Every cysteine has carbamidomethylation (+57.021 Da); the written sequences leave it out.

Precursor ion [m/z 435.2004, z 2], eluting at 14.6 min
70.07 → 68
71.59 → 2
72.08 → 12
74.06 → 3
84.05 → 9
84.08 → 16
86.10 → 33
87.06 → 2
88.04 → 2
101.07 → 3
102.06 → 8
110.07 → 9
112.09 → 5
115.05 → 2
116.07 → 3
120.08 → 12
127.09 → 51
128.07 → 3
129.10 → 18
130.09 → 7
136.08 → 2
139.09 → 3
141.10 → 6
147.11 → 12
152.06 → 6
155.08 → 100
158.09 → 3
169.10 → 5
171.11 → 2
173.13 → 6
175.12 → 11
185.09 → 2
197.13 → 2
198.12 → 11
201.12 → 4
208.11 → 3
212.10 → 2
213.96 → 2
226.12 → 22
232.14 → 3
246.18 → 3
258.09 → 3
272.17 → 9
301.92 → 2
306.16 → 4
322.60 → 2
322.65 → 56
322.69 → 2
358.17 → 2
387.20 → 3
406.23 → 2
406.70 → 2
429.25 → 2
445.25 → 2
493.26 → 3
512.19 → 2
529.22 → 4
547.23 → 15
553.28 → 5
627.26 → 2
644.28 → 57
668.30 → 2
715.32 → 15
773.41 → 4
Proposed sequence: GPAPCDRP (almost certain)
Modified residues: only the fixed ones
Precursor error: +0.1 ppm
Bonds covered: 7 of 7
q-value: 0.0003
From protein: Docking protein 3 (DOK3, Q7L591)
Taxon: Homo sapiens
Measured neutral mass: 868.386 Da
Stretches of unproven order: none
Peak identities:
| m/z | ion |
|---|---|
| 155.08 | b2 |
| 70.07 | immonium P |
| 644.28 | y5 |
| 322.65 | y5++ |
| 127.09 | a2 |
| 226.12 | b3 |
| 547.23 | y4 |
| 715.32 | y6 |
| 198.12 | a3 |
| 272.17 | y2 |
| 141.10 | internal-PA-CO |
| 169.10 | internal-PA |
| 112.09 | immonium R-NH3 |
| 529.22 | y4-H2O |
| 208.11 | b3-H2O |
| 387.20 | y3 |
| 116.07 | y1 |
| 258.09 | internal-PC |
| 627.26 | y5-NH3 |
| 406.70 | y7++ |
| 88.04 | immonium D |
| 358.17 | y6++ |

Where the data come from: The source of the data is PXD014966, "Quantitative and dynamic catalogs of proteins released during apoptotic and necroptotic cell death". Derived from Homo sapiens. Conditions of this sample: treatment: vehicle (DMSO); time: 7 h; method: label-free. Cleavage enzyme: trypsin. Note that fragmentation was by HCD.